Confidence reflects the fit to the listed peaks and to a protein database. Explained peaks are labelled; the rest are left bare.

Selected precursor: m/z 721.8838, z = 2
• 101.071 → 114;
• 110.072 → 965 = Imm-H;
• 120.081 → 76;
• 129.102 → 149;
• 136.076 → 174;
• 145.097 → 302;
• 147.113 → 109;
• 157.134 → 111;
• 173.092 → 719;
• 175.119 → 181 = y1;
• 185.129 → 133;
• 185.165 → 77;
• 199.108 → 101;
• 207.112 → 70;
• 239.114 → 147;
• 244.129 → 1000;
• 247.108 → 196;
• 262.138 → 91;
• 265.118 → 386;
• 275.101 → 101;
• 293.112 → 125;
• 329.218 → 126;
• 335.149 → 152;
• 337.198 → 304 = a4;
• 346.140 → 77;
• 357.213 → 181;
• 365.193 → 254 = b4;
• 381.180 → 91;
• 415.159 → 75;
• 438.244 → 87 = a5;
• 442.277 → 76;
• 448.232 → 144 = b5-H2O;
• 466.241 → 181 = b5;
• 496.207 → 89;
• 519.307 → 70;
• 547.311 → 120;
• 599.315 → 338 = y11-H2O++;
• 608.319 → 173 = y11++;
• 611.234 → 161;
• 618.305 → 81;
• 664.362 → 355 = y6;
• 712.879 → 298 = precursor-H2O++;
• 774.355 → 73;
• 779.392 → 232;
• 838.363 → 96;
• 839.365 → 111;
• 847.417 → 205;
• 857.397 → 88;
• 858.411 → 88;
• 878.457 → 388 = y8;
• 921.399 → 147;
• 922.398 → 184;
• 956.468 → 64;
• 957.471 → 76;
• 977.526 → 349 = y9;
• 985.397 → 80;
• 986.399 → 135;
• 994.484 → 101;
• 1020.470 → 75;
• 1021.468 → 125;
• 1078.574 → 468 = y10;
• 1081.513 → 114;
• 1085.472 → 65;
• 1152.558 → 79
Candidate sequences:
1) GGLHTVVDSTTLSR: very likely, 90%
Chemical formula: C60H103N19O22; Precursor error: +0.4 ppm; Explained intensity: 37%; Cleavages seen: 6 of 13; Measured neutral mass: 1441.753 Da

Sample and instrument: The digesting enzyme was trypsin. Fragmentation by HCD; spectra measured on Q Exactive HF.